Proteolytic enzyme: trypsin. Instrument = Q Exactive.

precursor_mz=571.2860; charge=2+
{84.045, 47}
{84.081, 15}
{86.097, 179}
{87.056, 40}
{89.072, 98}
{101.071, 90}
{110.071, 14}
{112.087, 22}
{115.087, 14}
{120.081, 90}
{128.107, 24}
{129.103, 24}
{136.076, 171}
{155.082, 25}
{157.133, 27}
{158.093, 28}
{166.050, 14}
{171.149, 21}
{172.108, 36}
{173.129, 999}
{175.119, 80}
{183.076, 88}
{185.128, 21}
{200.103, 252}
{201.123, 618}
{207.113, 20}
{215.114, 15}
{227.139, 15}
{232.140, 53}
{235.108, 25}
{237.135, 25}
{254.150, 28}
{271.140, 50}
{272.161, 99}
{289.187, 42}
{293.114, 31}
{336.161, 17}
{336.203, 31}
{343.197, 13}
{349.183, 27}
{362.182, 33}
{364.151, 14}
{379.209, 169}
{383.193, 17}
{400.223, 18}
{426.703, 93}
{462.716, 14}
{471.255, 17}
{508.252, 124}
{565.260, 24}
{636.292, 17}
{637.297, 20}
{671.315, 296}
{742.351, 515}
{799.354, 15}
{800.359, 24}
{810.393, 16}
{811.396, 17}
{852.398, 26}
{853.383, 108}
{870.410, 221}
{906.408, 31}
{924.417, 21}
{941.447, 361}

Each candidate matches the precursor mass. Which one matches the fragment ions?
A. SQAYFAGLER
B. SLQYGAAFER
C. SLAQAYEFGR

Answer C: SLAQAYEFGR.

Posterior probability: 0.99
Explained peaks:
84.045	immonium E-H2O
86.097	immonium L/I
101.071	immonium Q
112.087	immonium R-NH3
120.081	immonium F
136.076	immonium Y
157.133	int. LA-CO
158.093	y1-NH3+
172.108	int. AQ-CO
173.129	a2+
175.119	y1+
185.128	int. LA
200.103	int. AQ
201.123	b2+
207.113	int. AY-CO
215.114	y2-NH3+
232.140	y2+
235.108	int. AY
254.150	b3-H2O+
271.140	int. AQA
272.161	b3+
293.114	int. YE
336.161	y5++
362.182	y3-NH3+
364.151	int. AYE
379.209	y3+
383.193	b4-NH3+
400.223	b4+
426.703	y7-H2O++
462.716	y8-NH3++
471.255	b5+
508.252	y4+
671.315	y5+
742.351	y6+
852.398	y7-H2O+
853.383	y7-NH3+
870.410	y7+
924.417	y8-NH3+
941.447	y8+